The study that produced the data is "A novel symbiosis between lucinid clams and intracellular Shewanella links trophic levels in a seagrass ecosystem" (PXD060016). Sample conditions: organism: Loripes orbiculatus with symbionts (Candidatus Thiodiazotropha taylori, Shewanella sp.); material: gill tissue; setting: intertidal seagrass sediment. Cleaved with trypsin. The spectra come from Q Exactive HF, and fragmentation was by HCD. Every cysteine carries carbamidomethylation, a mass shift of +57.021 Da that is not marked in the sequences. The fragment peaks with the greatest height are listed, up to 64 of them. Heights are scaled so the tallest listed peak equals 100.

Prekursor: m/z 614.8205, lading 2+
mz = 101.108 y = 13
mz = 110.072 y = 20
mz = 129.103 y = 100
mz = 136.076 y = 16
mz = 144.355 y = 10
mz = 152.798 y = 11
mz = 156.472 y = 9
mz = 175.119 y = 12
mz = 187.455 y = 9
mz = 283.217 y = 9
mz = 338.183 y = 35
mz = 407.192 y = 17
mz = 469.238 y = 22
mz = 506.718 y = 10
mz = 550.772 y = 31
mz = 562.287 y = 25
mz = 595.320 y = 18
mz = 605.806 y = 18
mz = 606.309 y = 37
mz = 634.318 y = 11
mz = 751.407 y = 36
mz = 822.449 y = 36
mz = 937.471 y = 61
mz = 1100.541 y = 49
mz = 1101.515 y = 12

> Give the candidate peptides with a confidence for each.
KYDAGVKEYR
Certainty: 0.99

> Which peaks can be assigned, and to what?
{"a1": 101.108, "imm(Y)": 136.076, "y1": 175.119, "y2": 338.183, "b3": 407.192, "y8++": 469.238, "y9++": 550.772, "y4": 595.320, "parent-H2O++": 605.806, "parent-NH3++": 606.309, "b6": 634.318, "y6": 751.407, "y7": 822.449, "y8": 937.471, "y9": 1100.541}

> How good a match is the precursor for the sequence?
+1.4 ppm, based on a calculated m/z of 614.8197.